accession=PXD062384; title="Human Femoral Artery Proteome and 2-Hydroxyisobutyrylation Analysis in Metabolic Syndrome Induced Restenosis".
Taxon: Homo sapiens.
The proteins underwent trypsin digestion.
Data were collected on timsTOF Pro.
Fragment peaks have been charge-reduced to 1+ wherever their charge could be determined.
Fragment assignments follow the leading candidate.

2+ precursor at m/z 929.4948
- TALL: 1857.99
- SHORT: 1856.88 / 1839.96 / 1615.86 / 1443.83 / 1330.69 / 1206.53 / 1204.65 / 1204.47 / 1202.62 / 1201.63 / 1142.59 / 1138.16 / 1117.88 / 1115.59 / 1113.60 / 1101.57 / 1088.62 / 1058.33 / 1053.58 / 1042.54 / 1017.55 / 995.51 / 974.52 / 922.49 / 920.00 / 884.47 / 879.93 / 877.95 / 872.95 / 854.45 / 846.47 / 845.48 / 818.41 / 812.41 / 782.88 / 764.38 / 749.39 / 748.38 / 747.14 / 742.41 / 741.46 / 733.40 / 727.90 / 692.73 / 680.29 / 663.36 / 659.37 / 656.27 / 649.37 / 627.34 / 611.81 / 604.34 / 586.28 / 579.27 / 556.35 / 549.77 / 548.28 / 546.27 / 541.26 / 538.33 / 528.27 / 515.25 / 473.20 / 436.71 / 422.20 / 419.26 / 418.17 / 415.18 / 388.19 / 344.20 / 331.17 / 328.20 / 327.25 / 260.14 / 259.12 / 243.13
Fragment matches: 604.34: y6, 845.48: y8 +LQ, 974.52: y9 +E, 1202.62: y11 +DL, 1615.86: y15, 872.95: y16++ +E, 243.13: b2 +LE, 415.18: b4 +GD, 528.27: b5 +L, 884.47: b8 +KDL, 663.36: b12++, 764.38: b14++ +DS, 995.51: b9-H2O, 1857.99: parent
Ranking: {"LEGDLKDLELQADSAIK": 0.90}
Chemical formula: C80H136N20O30 | Theoretical neutral mass: 1856.9731 Da | Precursor error: +1.0 ppm | Cleavages seen: 10 of 16 | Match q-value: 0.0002 | Source protein: Myosin-11 (MYH11, P35749) | Observed mass: 1856.975 Da | Order not fixed by the main ion series: G3-D4, D7-L8, L10-Q11, D13-S14, A15-K17